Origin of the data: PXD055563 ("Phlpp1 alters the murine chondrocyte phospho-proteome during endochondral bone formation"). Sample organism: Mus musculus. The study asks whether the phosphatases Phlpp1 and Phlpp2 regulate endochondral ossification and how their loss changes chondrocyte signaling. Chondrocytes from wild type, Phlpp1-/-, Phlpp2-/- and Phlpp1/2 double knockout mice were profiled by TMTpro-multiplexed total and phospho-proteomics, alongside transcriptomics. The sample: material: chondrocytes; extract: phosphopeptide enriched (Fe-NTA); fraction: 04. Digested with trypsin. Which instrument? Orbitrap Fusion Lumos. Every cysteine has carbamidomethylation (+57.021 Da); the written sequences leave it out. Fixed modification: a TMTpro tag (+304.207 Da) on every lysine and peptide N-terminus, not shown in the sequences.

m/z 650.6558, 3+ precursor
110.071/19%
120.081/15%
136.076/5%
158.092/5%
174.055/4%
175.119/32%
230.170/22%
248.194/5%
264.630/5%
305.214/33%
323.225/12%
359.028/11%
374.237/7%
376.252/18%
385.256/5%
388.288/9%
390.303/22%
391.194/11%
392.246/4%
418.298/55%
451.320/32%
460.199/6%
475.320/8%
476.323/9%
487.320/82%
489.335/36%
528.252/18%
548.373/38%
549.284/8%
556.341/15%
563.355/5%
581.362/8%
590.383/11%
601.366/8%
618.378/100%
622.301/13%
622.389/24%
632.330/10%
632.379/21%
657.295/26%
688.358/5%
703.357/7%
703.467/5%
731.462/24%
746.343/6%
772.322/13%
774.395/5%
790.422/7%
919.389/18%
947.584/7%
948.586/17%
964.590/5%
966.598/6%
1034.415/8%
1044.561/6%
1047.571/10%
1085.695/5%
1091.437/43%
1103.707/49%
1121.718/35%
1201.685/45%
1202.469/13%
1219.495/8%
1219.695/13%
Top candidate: LAELQGDFDEHTDR (0.99)
Modifications: only the fixed ones | Formula: C77[13C]7H129N21[15N]2O30 | Monoisotopic mass: 1948.9451 Da | Intensity explained: 46% | From protein: Isoform 2 of Inhibitor of nuclear factor kappa-B kinase-interacting protein (Ikbip, Q9DBZ1-2) | Organism: Mus musculus
Ion assignments: 618.378 is b3+, 418.298 is b1+, 1091.437 is y9+, 489.335 is b2+, 305.214 is tag ion, 175.119 is y1+, 657.295 is y5+, 731.462 is b4+, 390.303 is a1+, 110.071 is imm(H), 919.389 is y7+, 528.252 is y4+, 120.081 is imm(F), 772.322 is y6+, 1202.469 is y10-NH3+, 590.383 is a3+, 391.194 is y3+, 1219.495 is y10+, 1034.415 is y8+, 460.199 is y7++, 703.467 is a4+, 158.092 is y1-NH3+, 264.630 is y4++